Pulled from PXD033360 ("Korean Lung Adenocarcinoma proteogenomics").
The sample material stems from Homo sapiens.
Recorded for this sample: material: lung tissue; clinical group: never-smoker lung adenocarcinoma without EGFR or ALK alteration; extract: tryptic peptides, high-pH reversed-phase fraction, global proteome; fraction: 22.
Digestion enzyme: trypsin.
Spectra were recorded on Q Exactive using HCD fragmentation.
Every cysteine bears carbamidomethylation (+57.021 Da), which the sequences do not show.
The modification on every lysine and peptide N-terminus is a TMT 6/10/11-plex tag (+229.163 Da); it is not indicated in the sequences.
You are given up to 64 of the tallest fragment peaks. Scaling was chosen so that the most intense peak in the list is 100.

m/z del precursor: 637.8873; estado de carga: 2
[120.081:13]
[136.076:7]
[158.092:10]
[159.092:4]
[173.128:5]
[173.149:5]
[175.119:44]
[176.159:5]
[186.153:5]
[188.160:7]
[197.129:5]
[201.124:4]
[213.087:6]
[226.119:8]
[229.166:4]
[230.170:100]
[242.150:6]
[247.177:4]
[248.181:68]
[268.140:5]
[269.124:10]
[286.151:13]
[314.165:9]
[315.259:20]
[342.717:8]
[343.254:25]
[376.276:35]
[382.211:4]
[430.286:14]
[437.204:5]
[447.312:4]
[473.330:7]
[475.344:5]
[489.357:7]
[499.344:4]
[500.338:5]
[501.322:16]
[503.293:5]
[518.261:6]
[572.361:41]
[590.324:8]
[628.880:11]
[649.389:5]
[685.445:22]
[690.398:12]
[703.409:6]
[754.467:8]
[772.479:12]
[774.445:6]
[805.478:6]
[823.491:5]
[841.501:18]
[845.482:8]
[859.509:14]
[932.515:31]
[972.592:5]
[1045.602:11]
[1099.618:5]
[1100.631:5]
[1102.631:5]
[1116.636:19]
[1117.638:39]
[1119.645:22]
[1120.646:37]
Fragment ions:
175.119: y1 +R
503.293: y4 +SLQ
590.324: y5 +S
703.409: y6 +L
774.445: y7 +A
845.482: y8 +A
932.515: y9 +S
343.254: b1 +L
430.286: b2 +S
501.322: b3 +A
572.361: b4 +A
685.445: b5 +L
772.479: b6 +S
859.509: b7 +S
972.592: b8 +L
158.092: y1-NH3
286.151: y2-NH3
754.467: b6-H2O
841.501: b7-H2O
315.259: a1
473.330: a3
628.880: precursor-H2O^2
230.170: cleaved tag
Peptide candidates:
1. LSAALSSLQR - 99%
Chemical formula: C52[13C]4H100N15[15N]O17
Monoisotopic mass: 1273.7557 Da
Precursor mass error: +3.4 ppm
Explained intensity: 51%
Backbone bonds with an ion: 9 of 9
Precursor neutral mass: 1273.760 Da